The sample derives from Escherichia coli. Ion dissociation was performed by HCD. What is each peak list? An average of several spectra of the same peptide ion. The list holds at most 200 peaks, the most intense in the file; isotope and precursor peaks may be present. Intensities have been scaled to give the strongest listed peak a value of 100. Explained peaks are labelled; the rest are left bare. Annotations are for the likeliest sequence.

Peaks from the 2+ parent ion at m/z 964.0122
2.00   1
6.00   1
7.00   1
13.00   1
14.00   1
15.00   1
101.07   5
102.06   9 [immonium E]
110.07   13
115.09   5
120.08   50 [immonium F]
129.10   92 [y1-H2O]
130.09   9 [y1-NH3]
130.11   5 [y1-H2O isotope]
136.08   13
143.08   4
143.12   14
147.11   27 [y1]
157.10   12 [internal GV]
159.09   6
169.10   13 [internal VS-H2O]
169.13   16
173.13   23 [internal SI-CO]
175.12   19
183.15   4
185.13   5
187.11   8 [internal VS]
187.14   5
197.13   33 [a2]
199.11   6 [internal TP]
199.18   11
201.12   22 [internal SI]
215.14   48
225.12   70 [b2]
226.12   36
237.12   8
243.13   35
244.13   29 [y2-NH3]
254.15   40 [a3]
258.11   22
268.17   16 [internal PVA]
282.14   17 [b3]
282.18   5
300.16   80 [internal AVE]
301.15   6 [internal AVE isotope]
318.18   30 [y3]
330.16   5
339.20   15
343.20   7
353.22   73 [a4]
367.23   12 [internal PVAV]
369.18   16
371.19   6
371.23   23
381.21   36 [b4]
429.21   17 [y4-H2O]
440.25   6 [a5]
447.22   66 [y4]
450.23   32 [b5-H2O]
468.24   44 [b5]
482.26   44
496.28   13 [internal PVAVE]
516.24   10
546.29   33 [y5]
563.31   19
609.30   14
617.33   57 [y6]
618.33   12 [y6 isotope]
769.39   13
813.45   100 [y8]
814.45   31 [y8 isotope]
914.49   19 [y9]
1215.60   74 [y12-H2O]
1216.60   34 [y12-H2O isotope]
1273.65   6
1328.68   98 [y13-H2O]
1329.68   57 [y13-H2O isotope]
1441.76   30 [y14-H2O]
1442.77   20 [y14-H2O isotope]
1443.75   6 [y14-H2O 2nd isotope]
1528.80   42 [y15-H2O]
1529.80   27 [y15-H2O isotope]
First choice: E[-18.0106]LGVSIIDGFTPVAVEGNK
Certainty: 0.99
Elemental formula: C87H139N21O28 | Bonds covered: 11 of 18 | Residues the ladder does not order: E1-L2, I6-F10, P12-V13, G17-N18